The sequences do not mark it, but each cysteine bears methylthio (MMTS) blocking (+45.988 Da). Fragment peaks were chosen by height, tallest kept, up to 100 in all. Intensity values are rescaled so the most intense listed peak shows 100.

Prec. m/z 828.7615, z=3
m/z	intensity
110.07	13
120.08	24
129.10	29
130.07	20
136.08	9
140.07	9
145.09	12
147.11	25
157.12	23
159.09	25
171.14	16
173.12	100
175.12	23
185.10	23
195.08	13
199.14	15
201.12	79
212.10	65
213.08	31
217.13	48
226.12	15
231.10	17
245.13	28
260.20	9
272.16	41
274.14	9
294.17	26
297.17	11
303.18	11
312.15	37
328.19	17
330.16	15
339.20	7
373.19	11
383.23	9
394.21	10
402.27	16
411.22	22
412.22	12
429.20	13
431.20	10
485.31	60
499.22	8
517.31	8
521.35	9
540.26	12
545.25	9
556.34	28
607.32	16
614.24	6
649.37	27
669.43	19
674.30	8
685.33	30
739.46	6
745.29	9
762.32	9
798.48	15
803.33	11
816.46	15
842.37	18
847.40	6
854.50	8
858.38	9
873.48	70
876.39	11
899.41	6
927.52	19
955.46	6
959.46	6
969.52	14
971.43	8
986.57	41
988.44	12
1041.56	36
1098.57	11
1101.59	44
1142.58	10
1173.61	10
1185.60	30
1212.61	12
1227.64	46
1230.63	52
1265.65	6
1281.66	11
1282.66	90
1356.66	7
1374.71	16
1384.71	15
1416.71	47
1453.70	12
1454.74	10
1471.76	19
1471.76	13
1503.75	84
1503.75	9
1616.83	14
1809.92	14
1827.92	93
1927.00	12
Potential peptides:
1) ETVVEVPNISWEDIGGLEDVKR | very high, 99%
Chemical formula: C109H174N28O38
Error: +3.3 ppm
Cleavages seen: 14 of 21
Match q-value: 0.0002
From protein: Transitional endoplasmic reticulum ATPase (VCP, A0AAD8LVR9)
Precursor neutral mass: 2483.263 Da
Residues whose order the peaks leave open: E1-T2, V4-E5, P7-N8, G16-E18, D19-K21
Peak labels: 175.12: y1, 517.31: y4, 816.46: y7, 873.48: y8, 986.57: y9, 1101.59: y10, 1230.63: y11, 1416.71: y12, 1503.75: y13, 1616.83: y14, 1827.92: y16, 1927.00: y17, 231.10: b2, 330.16: b3, 1809.92: y16-18, 312.15: b3-18, 411.22: b4-18, 540.26: b5-18, 328.19: internal VVE, 159.09: immonium W
Another precursor seems to contribute: ALPFWNEEIAPQIK, charge 2, m/z 828.44; its peaks: 147.11: y1, 260.20: y2, 485.31: y4, 556.34: y5, 669.43: y6, 927.52: y8, 1041.56: y9, 1227.64: y10, 1374.71: y11, 1471.76: y12

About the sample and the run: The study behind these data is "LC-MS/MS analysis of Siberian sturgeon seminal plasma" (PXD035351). Sample source (organism): Acipenser baerii. Sample conditions: material: seminal plasma; treatment: LH-RH injection. The digest was prepared with trypsin. Spectra were acquired on Orbitrap Exploris 480.